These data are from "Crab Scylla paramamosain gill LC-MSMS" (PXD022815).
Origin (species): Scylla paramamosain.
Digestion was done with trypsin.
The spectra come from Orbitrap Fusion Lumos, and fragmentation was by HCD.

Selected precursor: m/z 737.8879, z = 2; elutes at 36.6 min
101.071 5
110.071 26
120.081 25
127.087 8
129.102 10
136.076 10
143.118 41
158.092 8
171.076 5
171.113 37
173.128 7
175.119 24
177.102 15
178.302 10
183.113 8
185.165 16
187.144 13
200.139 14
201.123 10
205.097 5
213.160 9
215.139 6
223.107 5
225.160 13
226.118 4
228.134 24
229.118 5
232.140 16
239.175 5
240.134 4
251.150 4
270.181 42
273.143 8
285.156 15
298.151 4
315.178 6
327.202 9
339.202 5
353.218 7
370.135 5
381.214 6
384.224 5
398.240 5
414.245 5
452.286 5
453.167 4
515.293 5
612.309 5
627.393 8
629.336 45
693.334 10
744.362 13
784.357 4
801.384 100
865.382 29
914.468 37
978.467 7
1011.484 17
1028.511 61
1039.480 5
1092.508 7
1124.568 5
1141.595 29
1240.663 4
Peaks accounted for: 143.118 -> a2; 158.092 -> y1-NH3; 171.113 -> b2; 175.119 -> y1; 232.140 -> y2; 270.181 -> b3; 285.156 -> int(NIG); 315.178 -> y3-CH4SO; 327.202 -> int(VIN); 398.240 -> int(INIG); 414.245 -> y4-CH4SO; 515.293 -> y5-CH4SO; 629.336 -> y6-CH4SO; 693.334 -> y6; 744.362 -> y7-CH4SO; 801.384 -> y8-CH4SO; 865.382 -> y8; 914.468 -> y9-CH4SO; 978.467 -> y9; 1028.511 -> y10-CH4SO; 1092.508 -> y10; 1141.595 -> y11-CH4SO; 1240.663 -> y12-CH4SO
Best match: GIVINIGDNTVM[Oxidation]GR (almost certain, 99%)
PTMs: oxidation on M12; Theoretical neutral mass: 1473.7610 Da; Intensity explained: 60%; Bonds covered: 8 of 13; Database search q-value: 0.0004; Protein's organism: Scylla paramamosain; Order taken from the database: G1-I2, G7-D8, N9-M12